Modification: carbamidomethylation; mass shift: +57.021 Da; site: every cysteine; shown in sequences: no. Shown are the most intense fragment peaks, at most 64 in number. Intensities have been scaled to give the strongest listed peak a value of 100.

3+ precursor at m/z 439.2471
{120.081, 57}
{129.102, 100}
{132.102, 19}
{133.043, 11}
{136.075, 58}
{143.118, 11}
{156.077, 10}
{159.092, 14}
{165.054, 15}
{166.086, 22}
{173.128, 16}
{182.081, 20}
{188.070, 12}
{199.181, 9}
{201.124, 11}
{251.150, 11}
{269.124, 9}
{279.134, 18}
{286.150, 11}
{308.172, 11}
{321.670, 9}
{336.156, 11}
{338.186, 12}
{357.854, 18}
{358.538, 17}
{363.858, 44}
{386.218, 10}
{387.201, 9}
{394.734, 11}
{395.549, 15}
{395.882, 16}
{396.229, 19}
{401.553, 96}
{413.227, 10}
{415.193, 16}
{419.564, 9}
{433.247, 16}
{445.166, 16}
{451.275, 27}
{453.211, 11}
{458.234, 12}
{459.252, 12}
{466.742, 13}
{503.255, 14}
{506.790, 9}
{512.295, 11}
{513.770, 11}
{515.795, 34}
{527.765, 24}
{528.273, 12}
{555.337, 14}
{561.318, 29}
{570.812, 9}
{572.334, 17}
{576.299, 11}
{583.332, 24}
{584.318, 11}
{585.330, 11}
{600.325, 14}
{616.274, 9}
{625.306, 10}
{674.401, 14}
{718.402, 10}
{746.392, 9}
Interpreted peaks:
  132.102 y1 +L
  561.318 y4 +CRL
  674.401 y5 +I
  451.275 y7^2 +AR
  515.795 y8^2 +E
  286.150 b2 +ER
  415.193 b3 +E
  321.670 b5^2 +AR
  458.234 b7^2 +IC
  506.790 y8-18^2
  585.330 y9-17^2
  269.124 b2-17
  625.306 b5-17
  527.765 b8-17^2
  387.201 a3
  433.247 precursor-18^3
  133.043 imm. C(cam)
Top hit: EREARICRLL (near certain)
PTMs: only the fixed ones; Error: +0.3 ppm; Share of listed intensity explained: 23%; Backbone bonds with an ion: 6 of 9; Measured neutral mass: 1314.719 Da; Order taken from the database: E1-R2, A4-R5, R8-L9

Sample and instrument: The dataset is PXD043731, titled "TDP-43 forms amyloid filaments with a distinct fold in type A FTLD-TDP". Material from Homo sapiens was analysed. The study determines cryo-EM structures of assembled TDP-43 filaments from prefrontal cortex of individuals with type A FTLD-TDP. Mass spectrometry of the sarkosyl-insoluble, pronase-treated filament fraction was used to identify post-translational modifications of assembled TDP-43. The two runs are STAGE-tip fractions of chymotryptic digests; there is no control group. Proteins were cut into peptides with chymotrypsin. Mass spectrometer Orbitrap Eclipse, fragmentation HCD.